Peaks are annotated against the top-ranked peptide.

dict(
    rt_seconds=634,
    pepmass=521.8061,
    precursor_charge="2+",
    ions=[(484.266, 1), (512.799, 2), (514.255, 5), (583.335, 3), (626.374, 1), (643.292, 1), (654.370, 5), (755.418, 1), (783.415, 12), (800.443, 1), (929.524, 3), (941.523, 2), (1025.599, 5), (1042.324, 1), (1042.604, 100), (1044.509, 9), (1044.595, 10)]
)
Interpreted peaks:
- 1042.60: precursor+
- 783.42: b_7+
- 654.37: b_6+
- 583.34: b_5+
- 512.80: precursor-H2O++
- 484.27: b_4+
- 626.37: a_6+
- 755.42: a_7+
Candidates: {"RQAQVAEKL": 0.90}
Mods: none | Monoisotopic mass: 1041.5931 Da | Precursor error: +4.4 ppm | Matched intensity: 77% | Bonds covered: 4 of 8 | Organism: Homo sapiens | Measured neutral mass: 1041.598 Da

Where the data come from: The sample analysed here came from Homo sapiens. Sample details: material: pancreatic islets; clinical group: non-diabetic donor; treatment: none (untreated); extract: HLA class I-bound peptides (W6/32 immunoprecipitation). Which protease was used? None; the peptides were measured undigested. What were the spectra measured on? timsTOF SCP.